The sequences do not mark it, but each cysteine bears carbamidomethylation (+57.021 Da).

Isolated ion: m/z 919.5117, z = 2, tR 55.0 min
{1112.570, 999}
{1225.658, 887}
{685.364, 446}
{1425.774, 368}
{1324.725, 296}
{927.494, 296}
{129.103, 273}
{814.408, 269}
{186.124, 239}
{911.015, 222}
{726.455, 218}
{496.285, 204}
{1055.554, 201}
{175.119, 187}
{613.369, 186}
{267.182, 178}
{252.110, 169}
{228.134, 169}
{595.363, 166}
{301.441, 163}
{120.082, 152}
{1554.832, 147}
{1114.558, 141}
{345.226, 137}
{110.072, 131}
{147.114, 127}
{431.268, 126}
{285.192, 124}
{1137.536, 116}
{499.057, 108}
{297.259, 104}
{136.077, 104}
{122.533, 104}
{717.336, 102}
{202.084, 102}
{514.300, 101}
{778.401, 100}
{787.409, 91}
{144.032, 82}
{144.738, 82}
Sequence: GKVQTVLGQIEPDQLGR
Estimated confidence: confident
PTMs: none; Theoretical neutral mass: 1837.0058 Da; Precursor error: +1.7 ppm; Intensity explained: 67%; Backbone bonds with an ion: 12 of 16; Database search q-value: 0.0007; Protein match: N-acetyltaurine hydrolase (pter, Q0P3Z2); Precursor neutral mass: 1837.009 Da
Peaks accounted for: 175.119: y1, 186.124: b2, 228.134: VQ internal, 267.182: b3-H2O, 285.192: b3, 345.226: y3, 496.285: b5-H2O, 514.300: b5, 595.363: b6-H2O, 613.369: b6, 685.364: y6, 726.455: b7, 814.408: y7, 927.494: y8, 1055.554: y9, 1112.570: y10, 1225.658: y11, 1324.725: y12, 1425.774: y13

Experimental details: The material is from Danio rerio. Conditions of this sample: material: gastrointestinal tract. Proteins were digested with trypsin. These are HCD spectra acquired on Q Exactive HF.